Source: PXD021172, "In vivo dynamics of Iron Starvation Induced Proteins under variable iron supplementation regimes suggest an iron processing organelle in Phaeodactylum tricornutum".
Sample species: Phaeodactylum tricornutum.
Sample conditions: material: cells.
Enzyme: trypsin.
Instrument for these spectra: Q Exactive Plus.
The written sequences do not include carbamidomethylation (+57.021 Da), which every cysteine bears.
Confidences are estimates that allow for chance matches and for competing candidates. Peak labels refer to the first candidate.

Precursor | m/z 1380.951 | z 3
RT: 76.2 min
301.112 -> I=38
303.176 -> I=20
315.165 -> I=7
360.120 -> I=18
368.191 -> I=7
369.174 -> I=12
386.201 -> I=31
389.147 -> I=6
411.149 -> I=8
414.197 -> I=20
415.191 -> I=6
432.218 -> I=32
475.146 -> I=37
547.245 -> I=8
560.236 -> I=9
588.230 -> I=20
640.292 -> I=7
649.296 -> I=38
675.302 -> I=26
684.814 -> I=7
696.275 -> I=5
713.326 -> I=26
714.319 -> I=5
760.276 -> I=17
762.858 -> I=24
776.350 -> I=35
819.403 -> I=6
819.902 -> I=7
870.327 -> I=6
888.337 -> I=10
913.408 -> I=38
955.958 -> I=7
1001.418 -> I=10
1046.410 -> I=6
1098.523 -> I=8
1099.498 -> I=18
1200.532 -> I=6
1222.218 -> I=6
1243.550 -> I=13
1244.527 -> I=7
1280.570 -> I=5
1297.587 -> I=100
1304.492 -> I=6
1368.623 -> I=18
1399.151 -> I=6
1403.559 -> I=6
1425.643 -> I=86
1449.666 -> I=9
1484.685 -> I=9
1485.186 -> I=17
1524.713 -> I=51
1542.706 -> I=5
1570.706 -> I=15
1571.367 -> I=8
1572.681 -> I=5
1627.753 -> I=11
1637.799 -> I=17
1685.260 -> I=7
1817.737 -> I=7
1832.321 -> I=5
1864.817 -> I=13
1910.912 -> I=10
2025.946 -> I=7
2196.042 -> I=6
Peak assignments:
b4	301.112
y2	303.176
internal-PM[+15.9949]D	360.120
a5	386.201
internal-LDC	389.147
b5	414.197
y3-NH3	415.191
y3	432.218
internal-PM[+15.9949]DD	475.146
y4	547.245
internal-PM[+15.9949]DDI	588.230
y11-H2O²⁺	640.292
y11²⁺	649.296
y6	675.302
y12²⁺	684.814
y13²⁺	713.326
y14²⁺	762.858
y7	776.350
y15²⁺	819.403
y15²⁺ isotope	819.902
b9-H2O	870.327
b9	888.337
y8	913.408
y17²⁺	955.958
b10	1001.418
y20²⁺	1098.523
y10	1200.532
y11-NH3	1280.570
y11	1297.587
y12	1368.623
y13	1425.643
y27²⁺	1484.685
y27²⁺ isotope	1485.186
y14	1524.713
y29²⁺	1570.706
y15	1637.799
y17	1910.912
y18	2025.946
y20	2196.042
Interpretation: AGGDLPM[+15.9949]DDIGDATNEEVEGLDCLIVGAPTWHTGADEQR
Certainty: 99%
PTMs: oxidation on M7 | Chemical formula: C172H266N48O67S2 | Calculated mass: 4139.8324 Da | Intensity explained: 80% | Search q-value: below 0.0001 | Protein match: Flavodoxin-like domain-containing protein (PTTT1_LOCUS35102, A0A8J9X989) | Protein's organism: Phaeodactylum tricornutum | Precursor neutral mass: 4139.831 Da